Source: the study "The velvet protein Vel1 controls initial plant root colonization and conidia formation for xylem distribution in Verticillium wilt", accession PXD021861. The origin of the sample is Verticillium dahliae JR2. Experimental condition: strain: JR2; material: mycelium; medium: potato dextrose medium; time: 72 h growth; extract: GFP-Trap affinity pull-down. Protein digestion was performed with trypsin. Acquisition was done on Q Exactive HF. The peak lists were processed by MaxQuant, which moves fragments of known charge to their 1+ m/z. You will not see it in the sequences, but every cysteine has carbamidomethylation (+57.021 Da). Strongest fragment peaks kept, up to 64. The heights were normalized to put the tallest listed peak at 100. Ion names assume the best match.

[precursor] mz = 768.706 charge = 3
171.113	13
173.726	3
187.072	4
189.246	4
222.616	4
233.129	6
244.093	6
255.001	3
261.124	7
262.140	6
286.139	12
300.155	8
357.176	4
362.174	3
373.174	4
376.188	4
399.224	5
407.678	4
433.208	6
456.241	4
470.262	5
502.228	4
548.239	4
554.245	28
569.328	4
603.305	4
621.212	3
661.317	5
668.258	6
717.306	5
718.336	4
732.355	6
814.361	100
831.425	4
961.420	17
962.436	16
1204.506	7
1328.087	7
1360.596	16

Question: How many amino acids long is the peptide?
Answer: 20 residues long.

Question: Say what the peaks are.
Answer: 262.140 y2, 554.245 y4, 717.306 y5, 814.361 y6, 407.678 y6 2+, 961.420 y7, 1204.506 y9, 1360.596 y11, 171.113 b2, 399.224 b4, 470.262 b5, 569.328 b6, 831.425 b8, 373.174 y3-H2O, 187.072 int DA, 233.129 int PY-CO, 244.093 int NE, 261.124 int PY, 286.139 int DAV, 300.155 int IDA, 376.188 int DFI, 433.208 int AVDF, 668.258 int PYYED

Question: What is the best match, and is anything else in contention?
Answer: AVIDAVDFIGVNEFPYYEDK
How sure: very strong, 98%

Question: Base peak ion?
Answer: The peak at m/z 814.361 comes from y6, that is, the last 6 residues (PYYEDK), charge 1+.